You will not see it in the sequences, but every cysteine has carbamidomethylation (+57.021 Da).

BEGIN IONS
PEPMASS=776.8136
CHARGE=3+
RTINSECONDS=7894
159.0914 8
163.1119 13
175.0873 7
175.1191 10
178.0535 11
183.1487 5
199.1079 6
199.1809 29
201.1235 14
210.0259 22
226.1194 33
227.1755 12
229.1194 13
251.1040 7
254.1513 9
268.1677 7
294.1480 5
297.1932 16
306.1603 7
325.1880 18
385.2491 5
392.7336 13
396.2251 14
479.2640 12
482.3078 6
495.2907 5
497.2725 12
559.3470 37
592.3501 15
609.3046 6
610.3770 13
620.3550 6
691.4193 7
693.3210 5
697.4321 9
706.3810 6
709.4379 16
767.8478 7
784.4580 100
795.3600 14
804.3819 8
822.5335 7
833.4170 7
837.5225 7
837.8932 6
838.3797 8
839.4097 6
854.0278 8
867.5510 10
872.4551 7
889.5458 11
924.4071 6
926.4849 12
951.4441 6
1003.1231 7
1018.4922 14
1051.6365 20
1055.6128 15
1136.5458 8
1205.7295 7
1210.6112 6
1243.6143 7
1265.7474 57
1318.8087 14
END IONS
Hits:
  LLPGAVATIVKPLSAIPQPTITK, probability 90%
Modified residues: none | Cleavages seen: 8 of 22 | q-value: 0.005 | Protein's organism: Homo sapiens | Measured neutral mass: 2327.419 Da | Order not shown by the fragments: P3-V6, T8-V10, P12-L13, S14-I16, P17-Q18, P19-K23
Fragment assignments:
  199.1809 a2
  226.1194 PGA internal
  227.1755 b2
  268.1677 LPG internal
  325.1880 PGAV internal
  385.2491 VATI internal
  392.7336 y7²⁺
  396.2251 PGAVA internal
  497.2725 PGAVAT internal
  559.3470 y5
  697.4321 y13²⁺
  784.4580 y7
  854.0278 y16²⁺
  889.5458 y17²⁺
  1051.6365 y21²⁺
  1055.6128 y10
  1265.7474 y12

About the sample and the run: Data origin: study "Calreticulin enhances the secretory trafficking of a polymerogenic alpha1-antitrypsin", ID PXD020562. The sample is from Homo sapiens. Sample conditions: strain: Huh7.5; material: hepatoma cells; treatment: transfected with eYFP-ATZ; extract: GFP-Trap pull-down of eYFP-ATZ. Proteins were cut into peptides with trypsin. The method of fragmentation was HCD.